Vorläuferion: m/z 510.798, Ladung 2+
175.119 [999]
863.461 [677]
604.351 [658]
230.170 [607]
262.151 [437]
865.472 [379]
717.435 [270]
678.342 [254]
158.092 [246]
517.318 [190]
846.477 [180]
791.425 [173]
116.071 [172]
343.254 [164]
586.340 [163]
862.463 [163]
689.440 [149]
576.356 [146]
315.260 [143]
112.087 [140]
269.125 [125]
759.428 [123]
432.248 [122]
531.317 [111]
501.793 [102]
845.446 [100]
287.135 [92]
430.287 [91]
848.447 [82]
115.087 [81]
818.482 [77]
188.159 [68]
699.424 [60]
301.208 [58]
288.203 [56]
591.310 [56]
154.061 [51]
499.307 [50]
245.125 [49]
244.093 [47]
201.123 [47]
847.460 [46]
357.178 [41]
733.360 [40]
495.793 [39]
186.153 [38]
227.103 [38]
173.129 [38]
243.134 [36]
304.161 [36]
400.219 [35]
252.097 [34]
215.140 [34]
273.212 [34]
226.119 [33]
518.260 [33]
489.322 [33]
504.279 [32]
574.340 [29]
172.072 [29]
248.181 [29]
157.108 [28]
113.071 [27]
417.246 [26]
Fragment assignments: 175.119 (y1), 304.161 (y2), 417.246 (y3), 504.279 (y4), 591.310 (y5), 678.342 (y6), 343.254 (b1), 430.287 (b2), 517.318 (b3), 604.351 (b4), 717.435 (b5), 846.477 (b6), 157.108 (y1-H2O), 158.092 (y1-NH3), 287.135 (y2-NH3), 400.219 (y3-NH3), 499.307 (b3-H2O), 586.340 (b4-H2O), 699.424 (b5-H2O), 315.260 (a1), 489.322 (a3), 576.356 (a4), 689.440 (a5), 818.482 (a6), 501.793 (precursor-H2O²⁺), 173.129 (SL-CO internal), 201.123 (SL internal), 215.140 (LE-CO internal), 243.134 (LE internal), 112.087 (immonium R-NH3), 230.170 (intact tag)
Shortlist: {"(+229.16)-LSSSLER": 0.99}
Mods: a TMT 6/10/11-plex tag on the N-terminus
Formula: C40[13C]4H78N11[15N]O15
Theoretical neutral mass: 1019.5814 Da
Share of listed intensity explained: 59%
Cleavages seen: 6 of 6
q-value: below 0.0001
Species: Homo sapiens
Precursor neutral mass: 1019.581 Da
Residues whose order the peaks leave open: none

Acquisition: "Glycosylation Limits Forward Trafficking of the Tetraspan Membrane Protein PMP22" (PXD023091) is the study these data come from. The origin of the sample is Homo sapiens. Experimental condition: strain: HEK293; material: cell lysate; treatment: anti-myc co-immunoprecipitation (PMP22 bait); extract: anti-myc immunoprecipitate; method: TMT 6-plex, MudPIT LC-MS/MS. Proteins were digested with trypsin. Fragmented using HCD.